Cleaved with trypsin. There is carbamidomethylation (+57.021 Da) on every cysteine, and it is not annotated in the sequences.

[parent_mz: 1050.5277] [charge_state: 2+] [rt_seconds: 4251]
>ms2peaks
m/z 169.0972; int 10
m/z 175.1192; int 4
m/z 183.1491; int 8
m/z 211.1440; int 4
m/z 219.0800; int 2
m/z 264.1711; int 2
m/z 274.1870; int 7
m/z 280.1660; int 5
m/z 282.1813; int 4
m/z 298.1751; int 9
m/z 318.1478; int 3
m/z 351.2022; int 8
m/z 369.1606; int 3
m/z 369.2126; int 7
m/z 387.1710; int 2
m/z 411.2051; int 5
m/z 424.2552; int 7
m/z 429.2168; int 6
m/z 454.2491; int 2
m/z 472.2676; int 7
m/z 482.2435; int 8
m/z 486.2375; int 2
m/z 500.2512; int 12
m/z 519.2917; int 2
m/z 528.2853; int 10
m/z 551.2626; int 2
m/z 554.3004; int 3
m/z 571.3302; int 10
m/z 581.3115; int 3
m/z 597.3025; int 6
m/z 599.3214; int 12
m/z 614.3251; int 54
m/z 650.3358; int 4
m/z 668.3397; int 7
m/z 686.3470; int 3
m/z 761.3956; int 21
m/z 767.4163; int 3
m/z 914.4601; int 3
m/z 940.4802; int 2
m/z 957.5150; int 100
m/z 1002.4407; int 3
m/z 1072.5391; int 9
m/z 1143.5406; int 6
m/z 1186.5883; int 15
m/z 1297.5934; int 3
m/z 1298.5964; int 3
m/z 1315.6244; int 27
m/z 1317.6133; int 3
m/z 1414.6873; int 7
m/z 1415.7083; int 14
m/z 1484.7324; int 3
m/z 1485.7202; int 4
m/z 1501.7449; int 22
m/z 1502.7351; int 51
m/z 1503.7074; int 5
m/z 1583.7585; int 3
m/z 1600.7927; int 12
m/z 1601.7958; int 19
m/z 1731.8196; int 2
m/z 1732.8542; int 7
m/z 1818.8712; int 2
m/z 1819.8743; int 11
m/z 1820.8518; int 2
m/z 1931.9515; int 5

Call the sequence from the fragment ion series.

The precursor ion (m/z 1050.5277, charge 2+) has a neutral mass of 2099.041 Da.

From a start of water plus a proton (19.018), the y ions read from the C-terminal end:
y1 175.1192: +156.1014 = R
y2 274.1870: +99.0678 = V
y? 614.3251: +340.1381 = a gap, left open
y? 761.3956: +147.0705 = F
y? 957.5150: +196.1194 = a gap (could be P + V, in either order)
y? 1072.5391: +115.0241 = D
y? 1186.5883: +114.0492 = N
y? 1315.6244: +129.0361 = E
y? 1414.6873: +99.0629 = V
y? 1600.7927: +186.1054 = a gap (could be S + V, in either order)
y? 1731.8196: +131.0269 = M
y? 1818.8712: +87.0516 = S
y? 1931.9515: +113.0803 = L/I
Taking the last y ion from MH+ leaves 168.10 = a gap (could be A + P, in either order)

The b ladder begins at 1.007 (a proton) and is read from the N-terminus:
b2 169.0972: +168.0899 = a gap (could be A + P, in either order)
b3 282.1813: +113.0841 = L/I
b4 369.2126: +87.0313 = S
b5 500.2512: +131.0386 = M
b6 599.3214: +99.0702 = V
b7 686.3470: +87.0256 = S
b9 914.4601: +228.1131 = a gap (could be D + L/I, or E + V, or M + P, in either order)
b11 1143.5406: +229.0805 = a gap (could be D + N, in either order)

From these steps alone: [gap 168.0899]LSMVSVEND[gap 196.1194]F[gap 340.1381]VR. L stands for leucine or isoleucine, which have the same mass.

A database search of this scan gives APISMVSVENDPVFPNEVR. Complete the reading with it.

168.0899 = AP (calculated 168.090)
196.1194 = PV (calculated 196.121)
340.1381 = PNE (calculated 340.138)
Peptide mass: 2099.036 Da (calculated).

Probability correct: 99%
Annotated peaks: {"b2": 169.0972, "y1": 175.1192, "internal PI-CO": 183.1491, "internal PI": 211.1440, "internal SM": 219.0800, "b3-H2O": 264.1711, "y2": 274.1870, "internal PIS-H2O": 280.1660, "b3": 282.1813, "internal PIS": 298.1751, "internal SMV": 318.1478, "b4-H2O": 351.2022, "b4": 369.2126, "internal PISM": 429.2168, "b5-H2O": 482.2435, "b5": 500.2512, "internal PISMV": 528.2853, "a6": 571.3302, "b6-H2O": 581.3115, "y5-NH3": 597.3025, "b6": 599.3214, "y5": 614.3251, "b7-H2O": 668.3397, "b7": 686.3470, "y6": 761.3956, "b8-H2O": 767.4163, "b9": 914.4601, "y8-NH3": 940.4802, "y8": 957.5150, "y9": 1072.5391, "b11": 1143.5406, "y10": 1186.5883, "y11-NH3": 1298.5964, "y11": 1315.6244, "y12": 1414.6873, "y13": 1501.7449, "b15": 1583.7585, "y14": 1600.7927, "y14+i": 1601.7958, "y15": 1731.8196, "y16": 1818.8712, "y17": 1931.9515}